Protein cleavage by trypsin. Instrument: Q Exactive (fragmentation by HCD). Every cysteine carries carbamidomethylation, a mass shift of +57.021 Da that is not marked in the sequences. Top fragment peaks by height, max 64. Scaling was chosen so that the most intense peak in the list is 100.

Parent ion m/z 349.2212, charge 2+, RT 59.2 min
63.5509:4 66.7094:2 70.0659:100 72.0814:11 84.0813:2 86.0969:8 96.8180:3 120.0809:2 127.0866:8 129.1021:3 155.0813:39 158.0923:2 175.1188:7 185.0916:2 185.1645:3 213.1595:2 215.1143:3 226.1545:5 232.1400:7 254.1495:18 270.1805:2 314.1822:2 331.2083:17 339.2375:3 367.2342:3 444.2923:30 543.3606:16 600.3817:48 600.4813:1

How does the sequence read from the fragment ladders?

The uncharged mass of the precursor at m/z 349.2212 (2+) is 696.428 Da.

Start at 19.018 (water plus a proton) and follow the y series from the C-terminus:
y1 175.1188: +156.1010 = R
y2 232.1400: +57.0212 = G
y3 331.2083: +99.0683 = V
y4 444.2923: +113.0840 = L/I
y5 543.3606: +99.0683 = V
y6 600.3817: +57.0211 = G
Step from the final y ion to the whole peptide (MH+): 97.05 = P

b series read N-terminus first; origin at a proton (1.007):
b2 155.0813: +154.0740 = a gap (could be G + P, in either order)
b3 254.1495: +99.0682 = V
b4 367.2342: +113.0847 = L/I
Difference between MH+ less water and the last b ion: 312.19 = possibly R + R

Record: peptide PGVLVGR, matched; mass 696.428 Da, calculated. Caveat: nothing in these steps tells L from I.

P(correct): 99%
Labelled peaks: immonium P (70.0659), immonium V (72.0814), immonium L/I (86.0969), a2 (127.0866), b2 (155.0813), y1-NH3 (158.0923), y1 (175.1188), internal VL-CO (185.1645), internal VL (213.1595), y2-NH3 (215.1143), a3 (226.1545), y2 (232.1400), b3 (254.1495), internal GVL (270.1805), y3-NH3 (314.1822), y3 (331.2083), a4 (339.2375), b4 (367.2342), y4 (444.2923), y5 (543.3606), y6 (600.3817)